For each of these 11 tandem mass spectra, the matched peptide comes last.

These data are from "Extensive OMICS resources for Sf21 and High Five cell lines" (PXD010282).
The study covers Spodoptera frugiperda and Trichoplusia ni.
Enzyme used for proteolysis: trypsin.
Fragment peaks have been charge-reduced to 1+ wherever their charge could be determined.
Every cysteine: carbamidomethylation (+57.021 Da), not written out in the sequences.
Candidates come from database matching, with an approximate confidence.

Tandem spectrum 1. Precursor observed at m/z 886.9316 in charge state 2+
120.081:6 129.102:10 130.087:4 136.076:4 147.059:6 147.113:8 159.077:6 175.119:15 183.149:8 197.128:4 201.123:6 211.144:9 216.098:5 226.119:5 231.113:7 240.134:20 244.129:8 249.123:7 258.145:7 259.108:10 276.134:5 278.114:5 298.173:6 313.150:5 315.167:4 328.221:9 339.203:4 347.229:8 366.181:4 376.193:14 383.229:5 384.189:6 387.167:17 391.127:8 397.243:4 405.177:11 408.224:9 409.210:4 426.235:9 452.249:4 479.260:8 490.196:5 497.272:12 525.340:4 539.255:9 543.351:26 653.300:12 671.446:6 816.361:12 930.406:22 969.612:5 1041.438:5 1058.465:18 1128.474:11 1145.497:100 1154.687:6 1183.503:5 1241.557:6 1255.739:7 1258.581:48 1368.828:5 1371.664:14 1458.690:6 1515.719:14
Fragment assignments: y1 +R 175.119, y3 +SN 376.193, y4 +Y 539.255, y5 +N 653.300, y6 +Y 816.361, y7 +N 930.406, y8 +Q 1058.465, y9 +S 1145.497, y10 +I 1258.581, y11 +L 1371.664, y12 +S 1458.690, y13 +G 1515.719, b2 +AS 159.077, b3 +V 258.145, b4 +G 315.167, y8-NH3 1041.438, y9-NH3 1128.474, y10-NH3 1241.557, b3-H2O 240.134, b5-H2O 384.189, b6-H2O 497.272, int SL 201.123, int SQ 216.098, int SVG-H2O 226.119, int SVG 244.129, int NY 278.114, imm(Y) 136.076
Call: ASVGSLISQNYNYSNR
Assignment confidence: confident, 99%
Calculated mass: 1771.8489 Da
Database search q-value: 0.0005
Order taken from the database: A1-S2, S14-N15

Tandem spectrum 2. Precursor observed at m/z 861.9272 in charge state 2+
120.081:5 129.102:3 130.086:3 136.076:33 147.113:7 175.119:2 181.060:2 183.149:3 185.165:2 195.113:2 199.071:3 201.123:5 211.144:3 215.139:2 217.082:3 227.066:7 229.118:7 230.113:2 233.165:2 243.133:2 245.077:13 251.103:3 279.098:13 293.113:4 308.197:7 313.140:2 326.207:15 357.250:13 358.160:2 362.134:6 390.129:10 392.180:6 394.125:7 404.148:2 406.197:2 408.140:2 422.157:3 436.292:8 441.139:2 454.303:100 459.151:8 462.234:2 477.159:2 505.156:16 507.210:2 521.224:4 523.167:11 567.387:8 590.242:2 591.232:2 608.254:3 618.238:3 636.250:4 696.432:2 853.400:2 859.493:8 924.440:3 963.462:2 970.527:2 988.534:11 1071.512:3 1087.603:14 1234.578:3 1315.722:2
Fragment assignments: y1 +K 147.113, y3 +PL 357.250, y4 +P 454.303, y5 +L 567.387, y6 +E 696.432, y7 +Y 859.493, y8 +E 988.534, y9 +V 1087.603, y11 +DI 1315.722, b2 +ED 245.077, b3 +Y 408.140, b4 +D 523.167, b5 +I 636.250, y1-H2O 129.102, y1-NH3 130.086, y4-H2O 436.292, y8-H2O 970.527, b2-H2O 227.066, b3-H2O 390.129, b4-H2O 505.156, b5-H2O 618.238, a2 217.082, a5 608.254, int LP-CO 183.149, int PP 195.113, int DI-CO 201.123, int LP 211.144, int EL-CO 215.139, int DI 229.118, int EL 243.133, int DY-CO 251.103, int DY 279.098, int EY 293.113, int LPP 308.197, int YDI 392.180, int DYD 394.125, int EYE-H2O 404.148, int YEL 406.197, int EYE 422.157, int DYDI 507.210, int VEYE 521.224, imm(Y) 136.076
Call: EDYDIVEYELPPLK
Assignment confidence: confident, 99%
Calculated mass: 1721.8400 Da
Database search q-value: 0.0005
Order taken from the database: E1-D2, P12-L13

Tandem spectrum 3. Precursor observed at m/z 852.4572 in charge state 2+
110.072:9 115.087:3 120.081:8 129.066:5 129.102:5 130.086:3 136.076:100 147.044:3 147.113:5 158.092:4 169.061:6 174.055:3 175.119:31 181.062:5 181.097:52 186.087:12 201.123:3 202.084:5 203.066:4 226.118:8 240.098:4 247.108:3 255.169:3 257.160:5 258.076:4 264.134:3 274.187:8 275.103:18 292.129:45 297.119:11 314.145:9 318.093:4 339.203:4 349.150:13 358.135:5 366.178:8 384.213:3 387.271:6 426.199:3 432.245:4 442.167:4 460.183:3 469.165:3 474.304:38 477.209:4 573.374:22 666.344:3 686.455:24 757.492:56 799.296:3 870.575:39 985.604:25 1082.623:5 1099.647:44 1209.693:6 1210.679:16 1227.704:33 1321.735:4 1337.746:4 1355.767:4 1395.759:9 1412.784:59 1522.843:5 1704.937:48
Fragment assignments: y1 +R 175.119, y2 +V 274.187, y3 +L 387.271, y4 +S 474.304, y5 +V 573.374, y6 +L 686.455, y7 +A 757.492, y8 +I 870.575, y9 +D 985.604, y10 +N 1099.647, y11 +Q 1227.704, y12 +Q 1355.767, y13 +G 1412.784, b2 +YQ 292.129, b3 +G 349.150, b4 +Q 477.209, y1-NH3 158.092, y2-NH3 257.160, y10-NH3 1082.623, y11-H2O 1209.693, y11-NH3 1210.679, y12-H2O 1337.746, y13-NH3 1395.759, y14-H2O 1522.843, b2-NH3 275.103, b4-NH3 460.183, a2 264.134, int QG 186.087, int SL 201.123, int QGQ 314.145, int QND 358.135, imm(Y) 136.076
Call: YQGQQNDIALVSLVR
Assignment confidence: confident, 99%
Calculated mass: 1702.9002 Da
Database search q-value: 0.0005
Order taken from the database: Y1-Q2

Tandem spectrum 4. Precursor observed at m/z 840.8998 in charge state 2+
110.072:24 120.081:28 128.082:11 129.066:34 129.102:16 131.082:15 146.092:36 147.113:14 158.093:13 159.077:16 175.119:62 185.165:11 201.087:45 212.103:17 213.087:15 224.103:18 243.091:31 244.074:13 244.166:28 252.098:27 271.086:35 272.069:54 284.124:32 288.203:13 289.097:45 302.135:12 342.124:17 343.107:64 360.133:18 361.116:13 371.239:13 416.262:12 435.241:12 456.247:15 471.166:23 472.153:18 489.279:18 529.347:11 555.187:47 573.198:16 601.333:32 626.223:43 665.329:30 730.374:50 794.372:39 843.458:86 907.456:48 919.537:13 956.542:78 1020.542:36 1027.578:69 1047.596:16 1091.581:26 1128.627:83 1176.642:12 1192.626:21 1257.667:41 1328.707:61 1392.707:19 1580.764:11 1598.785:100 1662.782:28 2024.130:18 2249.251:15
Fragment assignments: y1 +R 175.119, y3 +LM(ox) 435.241, y5 +TE 665.329, y6 +E 794.372, y7 +L 907.456, y8 +L 1020.542, y9 +A 1091.581, y10 +T 1192.626, y12 +AE 1392.707, b2 +QC 289.097, b3 +A 360.133, y1-NH3 158.093, y3-CH4SO 371.239, y5-CH4SO 601.333, y6-CH4SO 730.374, y7-CH4SO 843.458, y8-CH4SO 956.542, y9-CH4SO 1027.578, y10-CH4SO 1128.627, y11-CH4SO 1257.667, y12-CH4SO 1328.707, b2-H2O 271.086, b2-NH3 272.069, b3-H2O 342.124, b3-NH3 343.107, b4-H2O 471.166, b4-NH3 472.153, b5-NH3 573.198, int AET-H2O 284.124, int AET 302.135, int CAE 361.116
Call: QCAETALLETELM(ox)R
Assignment confidence: confident, 99%
Calculated mass: 1679.7859 Da
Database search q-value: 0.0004
Order taken from the database: Q1-C2, T10-E11, L12-M13

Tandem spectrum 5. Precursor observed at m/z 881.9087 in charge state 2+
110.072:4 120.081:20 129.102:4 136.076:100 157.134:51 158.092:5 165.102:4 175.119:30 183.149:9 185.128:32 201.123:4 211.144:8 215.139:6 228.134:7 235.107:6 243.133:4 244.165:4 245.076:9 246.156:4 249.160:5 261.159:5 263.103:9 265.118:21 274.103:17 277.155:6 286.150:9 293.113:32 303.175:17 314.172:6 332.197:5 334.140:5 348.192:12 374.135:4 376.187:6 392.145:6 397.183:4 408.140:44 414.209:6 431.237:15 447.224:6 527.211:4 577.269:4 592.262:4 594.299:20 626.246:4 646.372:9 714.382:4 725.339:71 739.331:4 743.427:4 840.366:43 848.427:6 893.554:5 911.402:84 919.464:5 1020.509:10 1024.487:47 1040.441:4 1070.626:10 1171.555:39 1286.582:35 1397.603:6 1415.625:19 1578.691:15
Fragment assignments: y1 +R 175.119, y2 +Q 303.175, y3 +Q 431.237, y4 +Y 594.299, y5 +M 725.339, y6 +D 840.366, y7 +A 911.402, y8 +L 1024.487, y9 +F 1171.555, y10 +D 1286.582, y11 +E 1415.625, y12 +Y 1578.691, b2 +AI 185.128, b3 +Y 348.192, b5 +ED 592.262, b6 +F 739.331, y1-NH3 158.092, y2-NH3 286.150, y3-NH3 414.209, y4-NH3 577.269, y11-H2O 1397.603, a2 157.134, int DF-CO 235.107, int ED 245.076, int IY-CO 249.160, int FL 261.159, int DF 263.103, int YE-CO 265.118, int IY 277.155, int YE 293.113, int FLA 332.197, int EDF-H2O 374.135, int DFL 376.187, int EDF 392.145, int YED 408.140, int DFLA 447.224, imm(F) 120.081, imm(Y) 136.076
Call: AIYEDFLADMYQQR
Assignment confidence: confident, 99%
Calculated mass: 1761.8032 Da
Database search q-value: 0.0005
Order taken from the database: A1-I2

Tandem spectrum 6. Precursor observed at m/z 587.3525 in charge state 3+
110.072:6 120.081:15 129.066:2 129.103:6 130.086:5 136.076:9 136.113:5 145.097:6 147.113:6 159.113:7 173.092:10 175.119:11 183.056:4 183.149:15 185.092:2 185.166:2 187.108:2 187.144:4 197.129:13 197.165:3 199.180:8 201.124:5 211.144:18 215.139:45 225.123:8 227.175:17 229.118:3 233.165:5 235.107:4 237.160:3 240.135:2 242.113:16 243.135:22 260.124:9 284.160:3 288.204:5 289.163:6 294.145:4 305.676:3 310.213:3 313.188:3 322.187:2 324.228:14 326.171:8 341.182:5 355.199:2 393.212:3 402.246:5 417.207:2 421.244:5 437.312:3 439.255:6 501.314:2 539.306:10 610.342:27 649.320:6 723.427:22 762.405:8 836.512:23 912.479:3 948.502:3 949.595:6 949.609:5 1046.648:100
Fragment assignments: y1 +R 175.119, y3 +GG 289.163, y4 +I 402.246, y5 +H 539.306, y6 +A 610.342, y6++ 305.676, y7 +I 723.427, y8 +L 836.512, y9 +L 949.595, y10 +P 1046.648, b2 +EL 243.135, b2-H2O 225.123, b4-H2O 439.255, a2 215.139, int TA-CO 145.097, int SV-CO 159.113, int TA 173.092, int PL-CO 183.149, int SV 187.108, int VP 197.129, int LI-CO 199.180, int PL 211.144, int LI 227.175, int TAS-H2O 242.113, int TAS 260.124, int SVP 284.160, int VPL 310.213, int IAH 322.187, int PLL 324.228, int ASVP 355.199, int PLLI 437.312, imm(H) 110.072
Call: ELITASVPLLIAHIGGR
Assignment confidence: confident, 99%
Calculated mass: 1759.0356 Da
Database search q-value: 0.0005
Order taken from the database: E1-L2, I3-V7

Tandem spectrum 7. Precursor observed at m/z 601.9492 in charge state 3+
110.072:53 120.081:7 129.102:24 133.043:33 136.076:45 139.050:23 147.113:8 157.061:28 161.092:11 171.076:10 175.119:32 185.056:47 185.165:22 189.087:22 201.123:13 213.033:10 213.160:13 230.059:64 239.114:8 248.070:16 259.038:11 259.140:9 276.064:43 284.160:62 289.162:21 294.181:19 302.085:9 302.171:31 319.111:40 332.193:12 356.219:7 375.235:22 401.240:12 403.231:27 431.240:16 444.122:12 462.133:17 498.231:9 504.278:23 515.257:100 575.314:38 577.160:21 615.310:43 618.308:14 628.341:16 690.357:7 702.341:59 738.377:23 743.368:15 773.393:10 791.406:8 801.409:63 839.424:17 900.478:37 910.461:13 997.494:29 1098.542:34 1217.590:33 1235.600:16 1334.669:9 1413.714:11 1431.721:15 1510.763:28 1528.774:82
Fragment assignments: y1 +R 175.119, y3 +VT 375.235, y4 +E 504.278, y5 +A 575.314, y6 +Y 738.377, y7 +T 839.424, y8 +A 910.461, y9 +S 997.494, y10 +T 1098.542, y11 +H 1235.600, y11++ 618.308, y12 +V 1334.669, y13 +P 1431.721, y14 +P 1528.774, b2 +CD 276.064, y2-NH3 259.140, y11-H2O 1217.590, y13-H2O 1413.714, y14-H2O 1510.763, a1 133.043, a2 248.070, int PPV 294.181, int PPVH 431.240, imm(H) 110.072, imm(Y) 136.076
Call: CDPPVHTSATYAEVTR
Assignment confidence: confident, 99%
Calculated mass: 1802.8257 Da
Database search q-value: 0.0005
Protein match: Uncharacterized protein LOC118269000 isoform X1 (LOC118269000, A0A9R0D4E8)
Order taken from the database: C1-D2, V14-T15

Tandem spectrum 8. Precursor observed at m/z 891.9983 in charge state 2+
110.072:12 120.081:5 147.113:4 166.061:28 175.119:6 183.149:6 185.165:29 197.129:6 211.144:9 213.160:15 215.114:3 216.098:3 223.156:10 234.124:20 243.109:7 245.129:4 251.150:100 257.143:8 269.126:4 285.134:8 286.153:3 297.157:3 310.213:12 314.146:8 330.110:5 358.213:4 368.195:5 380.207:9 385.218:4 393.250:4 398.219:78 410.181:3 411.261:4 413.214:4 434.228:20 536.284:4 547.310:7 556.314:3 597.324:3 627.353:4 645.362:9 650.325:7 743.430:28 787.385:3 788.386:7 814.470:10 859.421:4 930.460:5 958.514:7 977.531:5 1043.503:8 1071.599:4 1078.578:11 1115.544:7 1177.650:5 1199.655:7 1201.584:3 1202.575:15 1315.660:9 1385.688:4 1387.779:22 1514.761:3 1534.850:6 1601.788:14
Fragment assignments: y1 +R 175.119, y8 958.514, y9 +I 1071.599, y11 +GA 1199.655, b2-H2O 197.129
Call: LTQQLGAISPICLVNR
Assignment confidence: fairly confident, 90%
Calculated mass: 1781.9822 Da
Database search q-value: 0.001
Order taken from the database: L1-L5, G6-A7, S9-N15

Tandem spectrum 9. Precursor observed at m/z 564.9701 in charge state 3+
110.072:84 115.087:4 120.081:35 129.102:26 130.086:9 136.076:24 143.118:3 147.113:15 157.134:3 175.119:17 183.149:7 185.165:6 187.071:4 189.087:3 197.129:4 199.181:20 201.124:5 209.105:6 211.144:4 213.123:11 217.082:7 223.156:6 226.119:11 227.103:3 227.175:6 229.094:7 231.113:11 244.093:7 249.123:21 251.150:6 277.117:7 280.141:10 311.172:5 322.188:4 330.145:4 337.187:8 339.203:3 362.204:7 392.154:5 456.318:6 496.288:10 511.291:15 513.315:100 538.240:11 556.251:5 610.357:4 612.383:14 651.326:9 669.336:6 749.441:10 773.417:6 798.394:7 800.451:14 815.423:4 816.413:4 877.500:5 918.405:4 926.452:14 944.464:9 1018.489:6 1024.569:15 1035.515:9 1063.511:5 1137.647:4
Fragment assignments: y1 +R 175.119, y4 +PQL 513.315, y5 +V 612.383, y6 +H 749.441, y7 +Q 877.500, y8 +F 1024.569, y9 +I 1137.647, b2 +EF 277.117, b5 +AAH 556.251, b6 +I 669.336, b8 +FQ 944.464, y4-NH3 496.288, b3-H2O 330.145, b5-H2O 538.240, b6-H2O 651.326, b7-H2O 798.394, b8-H2O 926.452, b9-H2O 1063.511, a2 249.123, int VP 197.129, int AH 209.105, int HI-CO 223.156, int PQ 226.119, int HI 251.150, int AAH 280.141, int AHI 322.188, int PQL 339.203, imm(H) 110.072, imm(F) 120.081
Call: EFAAHIFQHVPQLR
Assignment confidence: confident, 99%
Calculated mass: 1691.8896 Da
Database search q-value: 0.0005
Order taken from the database: E1-F2, A3-H5, P11-L13

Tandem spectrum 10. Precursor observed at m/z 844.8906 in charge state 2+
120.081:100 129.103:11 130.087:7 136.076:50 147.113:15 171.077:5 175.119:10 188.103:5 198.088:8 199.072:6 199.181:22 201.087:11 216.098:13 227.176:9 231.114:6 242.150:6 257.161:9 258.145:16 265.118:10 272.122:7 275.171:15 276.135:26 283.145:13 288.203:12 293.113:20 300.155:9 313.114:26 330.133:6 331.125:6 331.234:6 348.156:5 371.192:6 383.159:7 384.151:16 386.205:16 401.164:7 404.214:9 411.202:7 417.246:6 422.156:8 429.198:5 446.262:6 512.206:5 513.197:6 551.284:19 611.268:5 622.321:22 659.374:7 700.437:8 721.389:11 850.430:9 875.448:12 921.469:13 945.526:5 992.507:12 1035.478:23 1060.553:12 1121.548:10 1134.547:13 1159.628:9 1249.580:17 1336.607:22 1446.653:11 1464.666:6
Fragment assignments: y1 +K 147.113, y2 +Q 275.171, y3 +E 404.214, y4 +F 551.284, y5 +A 622.321, y6 +V 721.389, y7 +E 850.430, y8 +A 921.469, y9 +A 992.507, y10 +E 1121.548, b3 +AGF 276.135, y1-H2O 129.103, y1-NH3 130.087, y2-H2O 257.161, y2-NH3 258.145, y3-H2O 386.205, int EA 201.087, int YE-CO 265.118, int EAA 272.122, int YE 293.113, int AEV 300.155, int EEA 330.133, int AFE 348.156, int AAEV 371.192, int YEE 422.156, imm(F) 120.081, imm(Y) 136.076
Call: AGFYEEAAEVAFEQK
Assignment confidence: confident, 99%
Calculated mass: 1687.7730 Da
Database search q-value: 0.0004
Order taken from the database: A1-F3, Y4-E5

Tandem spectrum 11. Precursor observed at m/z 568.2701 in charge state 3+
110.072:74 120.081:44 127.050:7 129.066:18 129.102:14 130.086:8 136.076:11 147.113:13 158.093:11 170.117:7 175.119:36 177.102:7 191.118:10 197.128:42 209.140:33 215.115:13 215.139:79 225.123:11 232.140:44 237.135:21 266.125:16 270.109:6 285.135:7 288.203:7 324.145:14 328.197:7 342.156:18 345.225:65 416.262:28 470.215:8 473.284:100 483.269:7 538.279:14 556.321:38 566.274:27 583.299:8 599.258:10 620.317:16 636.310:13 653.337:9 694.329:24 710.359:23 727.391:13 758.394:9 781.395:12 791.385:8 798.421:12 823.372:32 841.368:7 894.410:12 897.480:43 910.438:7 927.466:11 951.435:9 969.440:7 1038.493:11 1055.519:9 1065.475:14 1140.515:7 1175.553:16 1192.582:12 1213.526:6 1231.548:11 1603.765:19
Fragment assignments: y1 +R 175.119, y2 +G 232.140, y3 +I 345.225, y4 +A 416.262, y5 +G 473.284, y6 +M(ox) 620.317, y8 +GN 791.385, b9 969.440, y1-NH3 158.093, y2-NH3 215.115, y3-NH3 328.197, y6-CH4SO 556.321, y9-CH4SO 798.421, y10-CH4SO 927.466, y11-CH4SO 1055.519, y12-CH4SO 1192.582, b2-H2O 225.123, b5-H2O 566.274, b6-H2O 694.329, b7-H2O 823.372, b8-H2O 894.410, b9-H2O 951.435, b10-H2O 1065.475, a2 215.139, int AG 129.066, int HQ 266.125, int FH 285.135, int GFH 342.156, int GFHQ 470.215, imm(H) 110.072, imm(F) 120.081
Call: EIGFHQEAGNM(ox)GAIGR
Assignment confidence: confident, 99%
Calculated mass: 1701.7893 Da
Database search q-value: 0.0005
Order taken from the database: E1-A8